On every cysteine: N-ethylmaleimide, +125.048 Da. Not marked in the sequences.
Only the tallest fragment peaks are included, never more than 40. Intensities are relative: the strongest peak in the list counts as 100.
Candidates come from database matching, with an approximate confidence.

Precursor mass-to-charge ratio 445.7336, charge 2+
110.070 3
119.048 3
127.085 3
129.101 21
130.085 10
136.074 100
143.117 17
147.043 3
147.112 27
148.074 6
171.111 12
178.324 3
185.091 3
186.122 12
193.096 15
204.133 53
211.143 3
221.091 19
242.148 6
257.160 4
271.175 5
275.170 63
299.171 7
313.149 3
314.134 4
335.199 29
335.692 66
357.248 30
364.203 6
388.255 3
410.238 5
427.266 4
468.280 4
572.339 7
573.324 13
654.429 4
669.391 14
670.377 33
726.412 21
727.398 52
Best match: YGPSQ[Deamidated]PLK
Probability: 0.90
Intensity explained: 58%; Neutral mass: 889.453 Da
Annotated peaks: 147.11 -> y1, 357.25 -> y3, 573.32 -> y5, 670.38 -> y6, 335.69 -> y6^2, 727.40 -> y7, 364.20 -> y7^2, 221.09 -> b2, 129.10 -> y1-18, 130.09 -> y1-17, 468.28 -> y4-18, 193.10 -> a2, 185.09 -> PS internal, 211.14 -> PL internal, 314.13 -> PSQ[Deamidated] internal, 136.07 -> imm Y

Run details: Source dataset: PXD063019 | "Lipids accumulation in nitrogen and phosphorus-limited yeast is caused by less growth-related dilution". Species in the dataset: Yarrowia lipolytica and Rhodotorula toruloides. Conditions of this sample: strain: IFO0880; material: cells; method: label-free data-dependent acquisition, Orbitrap Fusion Lumos. Proteolytic enzyme: trypsin. Fragmentation used: HCD.